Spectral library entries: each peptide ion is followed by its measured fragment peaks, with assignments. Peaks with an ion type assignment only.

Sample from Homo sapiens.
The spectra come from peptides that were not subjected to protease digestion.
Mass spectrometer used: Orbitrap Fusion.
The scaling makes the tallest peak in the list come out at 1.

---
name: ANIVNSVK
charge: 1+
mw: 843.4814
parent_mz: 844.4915
mz: [147.113,185.165,186.088,200.140,202.083,213.160,214.119,228.135,246.182,271.177,283.140,299.172,301.151,315.203,327.203,333.214,370.245,381.214,398.240,414.236,429.247,430.230,447.257,495.257,512.284,528.315,529.300,546.324,581.304,582.288,599.316,659.411,680.372,773.451,826.479,827.463]
RelativeIntensity: [0.11,0.04,0.97,0.03,0.09,0.05,0.05,0.04,0.09,0.18,0.17,1.00,0.16,0.04,0.09,0.27,0.09,0.03,0.26,0.03,0.06,0.17,0.49,0.04,0.05,0.03,0.06,0.33,0.12,0.08,0.16,0.10,0.04,0.04,0.07,0.12]
ion: ["y1","int(IV-CO)","b2","int(NI-CO)","int(NS)","int(IV)","int(VN)","int(NI)","y2","a3","int(VNS-H2O)","b3","int(VNS)","y3-H2O","int(NIV)","y3","a4","b4-NH3","b4","int(IVNS)","y4-H2O","y4-NH3","y4","b5-NH3","b5","y5-H2O","y5-NH3","y5","b6-H2O","b6-NH3","b6","y6","b7-H2O","y7","precursor-H2O","precursor-NH3"]
Estimated confidence: near certain